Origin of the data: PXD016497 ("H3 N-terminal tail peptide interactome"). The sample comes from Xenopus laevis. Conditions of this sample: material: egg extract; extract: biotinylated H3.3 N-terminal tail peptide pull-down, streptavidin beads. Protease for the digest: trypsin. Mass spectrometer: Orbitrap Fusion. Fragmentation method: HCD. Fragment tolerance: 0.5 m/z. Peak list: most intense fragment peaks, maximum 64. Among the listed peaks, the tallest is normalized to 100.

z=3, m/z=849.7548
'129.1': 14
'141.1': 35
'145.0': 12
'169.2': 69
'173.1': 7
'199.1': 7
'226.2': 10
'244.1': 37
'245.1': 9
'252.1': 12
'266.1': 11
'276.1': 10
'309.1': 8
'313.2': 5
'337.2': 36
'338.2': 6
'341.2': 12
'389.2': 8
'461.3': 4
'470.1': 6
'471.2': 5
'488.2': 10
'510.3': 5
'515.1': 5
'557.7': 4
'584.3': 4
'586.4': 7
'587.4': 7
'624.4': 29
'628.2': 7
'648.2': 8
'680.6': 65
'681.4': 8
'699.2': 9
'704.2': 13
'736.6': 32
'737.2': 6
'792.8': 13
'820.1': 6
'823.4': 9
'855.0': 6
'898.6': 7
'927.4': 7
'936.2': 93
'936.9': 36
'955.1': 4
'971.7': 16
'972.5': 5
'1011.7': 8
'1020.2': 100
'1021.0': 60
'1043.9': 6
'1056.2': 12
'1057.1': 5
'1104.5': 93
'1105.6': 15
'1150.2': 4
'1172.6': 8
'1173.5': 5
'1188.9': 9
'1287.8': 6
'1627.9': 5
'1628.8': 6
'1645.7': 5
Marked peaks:
244.1 → y2
515.1 → y5
628.2 → y6
699.2 → y7
1172.6 → y11
1287.8 → y12
936.2 → y17(2+)
624.4 → y17(3+)
971.7 → y18(2+)
648.2 → y18(3+)
1020.2 → y19(2+)
680.6 → y19(3+)
704.2 → y20(3+)
1104.5 → y21(2+)
736.6 → y21(3+)
792.8 → y23(3+)
173.1 → b2
341.2 → b4
129.1 → y1-H2O
226.2 → y2-H2O
1627.9 → y15-NH3
252.1 → b3-H2O
145.0 → a2
313.2 → a4
1173.5 → y11+i
1628.8 → y15-NH3+i
Putative IDs: {"ATPAPAPAPEDELDESEKALAAEPK": 0.99}
Modified residues: none
Formula: C110H175N27O42
Calculated monoisotopic mass: 2546.2388 Da
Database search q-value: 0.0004
Measured neutral mass: 2546.243 Da
Residues the ladder does not order: A1-T2, P3-A4, P9-L13, E15-K18, A21-E23, P24-K25